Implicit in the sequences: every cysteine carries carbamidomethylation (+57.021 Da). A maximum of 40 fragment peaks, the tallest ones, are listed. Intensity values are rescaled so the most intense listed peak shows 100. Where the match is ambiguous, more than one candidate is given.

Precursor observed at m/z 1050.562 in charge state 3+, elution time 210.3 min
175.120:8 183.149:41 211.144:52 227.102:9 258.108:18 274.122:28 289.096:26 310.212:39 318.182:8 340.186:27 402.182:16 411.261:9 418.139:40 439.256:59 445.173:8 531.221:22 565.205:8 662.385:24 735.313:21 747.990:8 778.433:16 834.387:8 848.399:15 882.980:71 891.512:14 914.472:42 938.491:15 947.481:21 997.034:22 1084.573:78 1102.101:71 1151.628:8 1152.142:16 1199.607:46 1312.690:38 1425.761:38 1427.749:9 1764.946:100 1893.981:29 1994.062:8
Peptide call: ICQEFGLVPIVEPEILIDGIHDITTTAR 0.99
Mods: only the fixed ones
Formula: C141H229N35O44S
Matched intensity: 90%
Backbone bonds with an ion: 16 of 27
Observed mass: 3148.664 Da
Order not shown by the fragments: I1-C2, F5-G6, P9-I10, P13-I15, G19-I20, H21-D22, I23-A27
Annotation: 175.120 -> y1, 183.149 -> int PI-CO, 211.144 -> int PI, 227.102 -> int EP, 258.108 -> int QE, 274.122 -> b2, 289.096 -> int CQ, 310.212 -> int LVP, 318.182 -> int FGL, 340.186 -> int PEI, 402.182 -> b3, 418.139 -> int CQE, 439.256 -> int PIVE, 531.221 -> b4, 565.205 -> int CQEF, 662.385 -> y6, 735.313 -> b6, 848.399 -> b7, 882.980 -> y16(2+), 914.472 -> y8, 938.491 -> y17-H2O(2+), 997.034 -> y18(2+), 1084.573 -> y10, 1102.101 -> y20(2+), 1151.628 -> y21(2+), 1199.607 -> y11, 1312.690 -> y12, 1425.761 -> y13, 1764.946 -> y16, 1893.981 -> y17

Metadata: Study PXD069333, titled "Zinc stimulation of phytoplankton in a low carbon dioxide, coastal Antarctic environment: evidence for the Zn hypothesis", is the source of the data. The proteins had been digested by trypsin. Acquisition instrument: Orbitrap Fusion.